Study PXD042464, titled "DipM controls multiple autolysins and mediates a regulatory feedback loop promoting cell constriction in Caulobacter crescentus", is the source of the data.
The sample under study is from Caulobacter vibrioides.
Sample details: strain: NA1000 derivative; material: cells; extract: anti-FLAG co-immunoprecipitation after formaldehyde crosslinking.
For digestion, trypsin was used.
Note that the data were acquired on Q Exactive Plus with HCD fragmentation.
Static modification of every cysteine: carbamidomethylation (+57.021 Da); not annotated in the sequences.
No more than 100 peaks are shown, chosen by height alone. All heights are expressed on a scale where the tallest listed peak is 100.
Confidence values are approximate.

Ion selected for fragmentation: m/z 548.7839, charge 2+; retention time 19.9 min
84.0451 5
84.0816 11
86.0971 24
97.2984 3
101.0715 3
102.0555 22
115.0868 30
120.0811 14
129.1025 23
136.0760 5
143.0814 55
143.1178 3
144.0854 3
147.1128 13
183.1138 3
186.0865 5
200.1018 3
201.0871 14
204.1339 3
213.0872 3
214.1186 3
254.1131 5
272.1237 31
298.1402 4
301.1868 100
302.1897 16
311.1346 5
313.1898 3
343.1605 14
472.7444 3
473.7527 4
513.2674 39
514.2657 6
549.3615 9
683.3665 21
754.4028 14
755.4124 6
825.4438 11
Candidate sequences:
1. AAEAAGLPDPGK, 99%
Error: -2.5 ppm | Intensity explained: 87% | Bonds covered: 8 of 11 | From protein: GTPase Der (der, A0A0H3CA55) | Protein's organism: Caulobacter vibrioides | Order not fixed by the main ion series: G6-L7, P8-D9
Marked peaks: y3+ = 301.1868 | b2+ = 143.0814 | y5+ = 513.2674 | b3+ = 272.1237 | a2+ = 115.0868 | imm L/I = 86.0971 | y1-H2O+ = 129.1025 | imm E = 102.0555 | y7+ = 683.3665 | y3+ M+1 = 302.1897 | b4+ = 343.1605 | y8+ = 754.4028 | int. AE = 201.0871 | y1+ = 147.1128 | imm K-NH3 = 84.0816 | y9+ = 825.4438 | y8+ M+1 = 755.4124 | y5+ M+1 = 514.2657 | imm E-H2O = 84.0451 | b3-H2O+ = 254.1131 | b2+ M+1 = 144.0854 | y2+ = 204.1339 | int. PD = 213.0872 | int. AAG = 200.1018